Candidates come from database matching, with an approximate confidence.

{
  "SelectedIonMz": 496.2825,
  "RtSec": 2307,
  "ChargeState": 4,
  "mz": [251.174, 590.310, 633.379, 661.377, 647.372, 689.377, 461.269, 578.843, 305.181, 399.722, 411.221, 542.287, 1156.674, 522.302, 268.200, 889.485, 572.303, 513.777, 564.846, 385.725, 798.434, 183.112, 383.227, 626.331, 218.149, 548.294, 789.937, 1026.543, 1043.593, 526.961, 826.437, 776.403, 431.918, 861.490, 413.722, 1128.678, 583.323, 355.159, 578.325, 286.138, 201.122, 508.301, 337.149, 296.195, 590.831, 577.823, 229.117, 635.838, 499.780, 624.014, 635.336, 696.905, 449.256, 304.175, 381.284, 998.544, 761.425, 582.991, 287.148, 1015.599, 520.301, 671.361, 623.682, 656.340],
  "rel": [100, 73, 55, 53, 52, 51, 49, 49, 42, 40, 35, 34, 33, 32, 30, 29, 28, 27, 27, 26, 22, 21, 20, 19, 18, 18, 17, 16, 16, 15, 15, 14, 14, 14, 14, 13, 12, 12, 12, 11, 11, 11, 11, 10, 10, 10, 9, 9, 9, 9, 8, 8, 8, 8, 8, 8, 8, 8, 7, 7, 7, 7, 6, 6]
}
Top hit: (+26.02)-IKIDFRPFIHVEGVSAK
Match probability: 50%
Could also be: n/a
Peak identities: 218.149 y2; 305.181 y3; 461.269 y5; 590.310 y6; 689.377 y7; 826.437 y8; 413.722 y8++; 268.200 b2; 381.284 b3; 1043.593 b8; 522.302 b8++; 1156.674 b9; 578.843 b9++; 647.372 b10++; 431.918 b10+++; 696.905 b11++; 761.425 b12++; 789.937 b13++; 526.961 b13+++; 201.122 y2-NH3; 287.148 y6-NH3++; 671.361 y7-H2O; 583.323 y11-H2O++; 251.174 b2-NH3; 1015.599 a8; 1128.678 a9; 661.377 precursor+++; 229.117 internal ID; 286.138 internal VEG; 304.175 internal FR; 548.294 internal FRPF

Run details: Derived from Flavobacterium johnsoniae UW101. Conditions of this sample: strain: UW101; material: soluble fraction; extract: SDS-PAGE gel bands, trypsin digest. The peptides result from digestion with trypsin. These spectra were measured on Orbitrap Fusion Lumos.